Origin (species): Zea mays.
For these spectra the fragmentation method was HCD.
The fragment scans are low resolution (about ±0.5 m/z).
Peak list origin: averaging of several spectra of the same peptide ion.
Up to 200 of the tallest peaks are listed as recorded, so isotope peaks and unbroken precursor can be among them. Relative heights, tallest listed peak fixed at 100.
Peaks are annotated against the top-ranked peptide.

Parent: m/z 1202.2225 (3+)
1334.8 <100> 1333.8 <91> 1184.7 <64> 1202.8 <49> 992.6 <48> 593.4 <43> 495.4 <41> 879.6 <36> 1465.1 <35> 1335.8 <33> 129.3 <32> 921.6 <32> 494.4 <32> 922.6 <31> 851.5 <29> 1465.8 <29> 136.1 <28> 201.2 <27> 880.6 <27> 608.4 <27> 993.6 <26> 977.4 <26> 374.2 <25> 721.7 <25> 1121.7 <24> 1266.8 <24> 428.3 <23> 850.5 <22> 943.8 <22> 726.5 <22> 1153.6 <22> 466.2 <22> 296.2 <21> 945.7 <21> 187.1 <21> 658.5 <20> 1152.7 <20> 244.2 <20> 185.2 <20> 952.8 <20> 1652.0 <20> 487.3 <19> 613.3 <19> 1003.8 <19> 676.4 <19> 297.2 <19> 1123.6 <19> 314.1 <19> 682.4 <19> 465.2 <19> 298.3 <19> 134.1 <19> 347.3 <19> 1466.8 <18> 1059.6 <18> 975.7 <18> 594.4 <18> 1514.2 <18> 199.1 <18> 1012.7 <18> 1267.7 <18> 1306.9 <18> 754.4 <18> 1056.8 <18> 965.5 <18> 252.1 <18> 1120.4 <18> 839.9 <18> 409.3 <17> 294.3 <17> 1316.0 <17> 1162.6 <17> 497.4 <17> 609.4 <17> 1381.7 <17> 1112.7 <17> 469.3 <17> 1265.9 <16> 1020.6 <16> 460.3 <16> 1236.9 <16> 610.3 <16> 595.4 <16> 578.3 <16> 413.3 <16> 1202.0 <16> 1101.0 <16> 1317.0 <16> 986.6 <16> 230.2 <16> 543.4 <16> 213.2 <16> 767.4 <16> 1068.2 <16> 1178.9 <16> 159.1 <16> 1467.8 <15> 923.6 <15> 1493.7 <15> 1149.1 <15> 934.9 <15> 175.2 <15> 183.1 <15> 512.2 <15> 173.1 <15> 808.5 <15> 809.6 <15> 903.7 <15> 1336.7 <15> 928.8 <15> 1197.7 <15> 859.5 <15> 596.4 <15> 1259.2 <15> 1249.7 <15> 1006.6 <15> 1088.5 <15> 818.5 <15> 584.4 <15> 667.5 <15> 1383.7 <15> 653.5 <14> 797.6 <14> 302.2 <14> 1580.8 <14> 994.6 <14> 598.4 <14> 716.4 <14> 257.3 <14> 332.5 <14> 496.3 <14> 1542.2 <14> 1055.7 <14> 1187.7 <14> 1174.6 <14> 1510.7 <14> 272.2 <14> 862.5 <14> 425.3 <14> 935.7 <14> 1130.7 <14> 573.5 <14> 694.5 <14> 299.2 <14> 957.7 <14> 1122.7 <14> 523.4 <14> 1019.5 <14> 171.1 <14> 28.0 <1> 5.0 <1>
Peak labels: 294.3 -> y2 +FK | 495.4 -> y4 +SN | 608.4 -> y5 +L | 721.7 -> y6 +L | 921.6 -> y8 +AE | 1020.6 -> y9 +V | 1121.7 -> y10 +T | 1236.9 -> y11 +D | 1333.8 -> y12 +P | 1112.7 -> y20 2+ | 494.4 -> b4 | 593.4 -> b5 +V | 694.5 -> b6 +T | 808.5 -> b7 +N | 879.6 -> b8 +A | 992.6 -> b9 +L | 1152.7 -> b10 +C(cam) | 1266.8 -> b11 +N | 1381.7 -> b12 +D | 1006.6 -> b18 2+ | 129.3 -> y1-H2O | 347.3 -> b3-H2O | 862.5 -> b8-NH3 | 1249.7 -> b11-NH3 | 851.5 -> a8 | 496.3 -> y4 iso1 | 594.4 -> b5 iso1 | 993.6 -> b9 iso1 | 1122.7 -> y10 iso1 | 1267.7 -> b11 iso1
Possible identities:
* HNLEVTNALC(cam)NDQSTQQ(deam)GEMPDTVAELLSNFK | very weak
* HNLEVTNALC(cam)NDQSTQ(deam)QGEMPDTVAELLSNFK | very weak
* HNLEVTNALC(cam)NDQ(deam)STQQGEMPDTVAELLSNFK | very weak
* HNLEVTNALC(cam)N(deam)DQSTQQGEMPDTVAELLSNFK | very weak
Too few site-determining ions to place the modification firmly.